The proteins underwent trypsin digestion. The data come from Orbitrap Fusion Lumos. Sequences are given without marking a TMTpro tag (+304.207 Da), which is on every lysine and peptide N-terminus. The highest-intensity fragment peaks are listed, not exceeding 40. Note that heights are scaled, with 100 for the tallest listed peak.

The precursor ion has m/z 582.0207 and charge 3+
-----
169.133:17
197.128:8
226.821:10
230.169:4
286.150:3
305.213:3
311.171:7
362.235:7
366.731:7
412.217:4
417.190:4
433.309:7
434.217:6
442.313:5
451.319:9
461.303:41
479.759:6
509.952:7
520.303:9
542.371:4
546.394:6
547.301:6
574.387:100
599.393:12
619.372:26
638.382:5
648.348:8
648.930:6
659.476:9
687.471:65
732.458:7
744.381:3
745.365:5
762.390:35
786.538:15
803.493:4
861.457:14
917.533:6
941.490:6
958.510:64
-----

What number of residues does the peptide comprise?
Residue count: 13.

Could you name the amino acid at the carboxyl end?
R = arginine.

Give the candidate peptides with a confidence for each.
GVLIVPVNTLMQR
ID confidence: 99%

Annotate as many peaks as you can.
| m/z | ion |
|---|---|
| 169.13 | internal VP-CO |
| 197.13 | internal VP |
| 286.15 | y2-NH3 |
| 305.21 | tag ion |
| 311.17 | internal PVN |
| 362.24 | b1 |
| 412.22 | internal PVNT |
| 417.19 | y3-NH3 |
| 433.31 | a2 |
| 434.22 | y3 |
| 461.30 | b2 |
| 479.76 | y8(2+) |
| 546.39 | a3 |
| 547.30 | y4 |
| 574.39 | b3 |
| 648.35 | y5 |
| 659.48 | a4 |
| 687.47 | b4 |
| 744.38 | y6-H2O |
| 745.37 | y6-NH3 |
| 762.39 | y6 |
| 786.54 | b5 |
| 861.46 | y7 |
| 941.49 | y8-NH3 |
| 958.51 | y8 |